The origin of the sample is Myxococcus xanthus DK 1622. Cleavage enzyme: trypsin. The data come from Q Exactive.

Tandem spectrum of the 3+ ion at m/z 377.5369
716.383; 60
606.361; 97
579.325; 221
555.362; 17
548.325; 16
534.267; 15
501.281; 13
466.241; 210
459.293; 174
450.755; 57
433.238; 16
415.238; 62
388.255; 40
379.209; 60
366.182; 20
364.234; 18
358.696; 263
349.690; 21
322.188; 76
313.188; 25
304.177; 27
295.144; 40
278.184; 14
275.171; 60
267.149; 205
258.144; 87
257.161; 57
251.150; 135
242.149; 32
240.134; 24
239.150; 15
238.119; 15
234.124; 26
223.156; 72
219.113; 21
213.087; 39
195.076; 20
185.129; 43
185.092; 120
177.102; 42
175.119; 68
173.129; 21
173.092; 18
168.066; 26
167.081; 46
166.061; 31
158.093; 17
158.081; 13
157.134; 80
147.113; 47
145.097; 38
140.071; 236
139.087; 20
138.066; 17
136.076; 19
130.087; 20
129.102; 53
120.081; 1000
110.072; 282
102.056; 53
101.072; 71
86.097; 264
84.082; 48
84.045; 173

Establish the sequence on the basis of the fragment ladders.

Taking the precursor at m/z 377.5369 with its charge of 3+, we get a neutral mass of 1129.589 Da.

y fragments, read from the C-terminus, starting with one water and one proton (19.018):
y1 175.119: +156.101 = R
y2 322.188: +147.069 = F
y3 379.209: +57.021 = G
y4 466.241: +87.032 = S
y5 579.325: +113.084 = L/I
y6 716.383: +137.058 = H
Step from the final y ion to the whole peptide (MH+): 414.21 = residues not identified by this step

Together the steps give <414.21>HLSGFR, with each open stretch written as its mass. Leu and Ile weigh the same, so both are written L.

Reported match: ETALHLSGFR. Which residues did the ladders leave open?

414.21: ETAL, 414.211 by calculation
Total: 1129.588 Da calculated, 1129.589 Da from the precursor.

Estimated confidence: 99%
Fragment ions: y1 = 175.119 | y2 = 322.188 | y3 = 379.209 | y4 = 466.241 | y5 = 579.325 | y6 = 716.383 | y6^2 = 358.696 | y7^2 = 415.238 | y8^2 = 450.755 | y9^2 = 501.281 | y1-NH3 = 158.093 | y2-H2O = 304.177 | y6-H2O^2 = 349.690 | b2-H2O = 213.087 | b5-H2O = 534.267 | a1 = 102.056 | TA-CO internal = 145.097 | AL-CO internal = 157.134 | TA internal = 173.092 | AL internal = 185.129 | LH-CO internal = 223.156 | LSG-H2O internal = 240.134 | LH internal = 251.150 | LSG internal = 258.144 | LHL internal = 364.234 | imm(E-H2O) = 84.045 | imm(L/I) = 86.097 | imm(H) = 110.072 | imm(F) = 120.081